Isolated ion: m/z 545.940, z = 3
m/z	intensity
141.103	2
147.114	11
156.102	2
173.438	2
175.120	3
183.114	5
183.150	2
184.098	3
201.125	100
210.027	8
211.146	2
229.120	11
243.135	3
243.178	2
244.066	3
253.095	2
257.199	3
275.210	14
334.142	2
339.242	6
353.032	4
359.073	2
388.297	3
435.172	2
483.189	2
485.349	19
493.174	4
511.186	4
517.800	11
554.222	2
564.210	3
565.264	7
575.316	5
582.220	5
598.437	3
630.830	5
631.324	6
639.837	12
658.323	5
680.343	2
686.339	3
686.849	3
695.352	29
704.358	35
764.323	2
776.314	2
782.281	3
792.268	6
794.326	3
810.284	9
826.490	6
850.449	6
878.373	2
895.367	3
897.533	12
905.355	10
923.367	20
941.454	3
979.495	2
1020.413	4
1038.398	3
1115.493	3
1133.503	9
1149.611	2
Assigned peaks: none made
First choice: unknown
Observed mass: 1634.798 Da

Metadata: Sample from Homo sapiens. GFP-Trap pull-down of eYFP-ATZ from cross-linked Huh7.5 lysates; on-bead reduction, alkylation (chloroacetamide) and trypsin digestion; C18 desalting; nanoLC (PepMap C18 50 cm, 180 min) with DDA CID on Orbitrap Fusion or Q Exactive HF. The proteins had been digested by trypsin. Method used for fragmentation: HCD.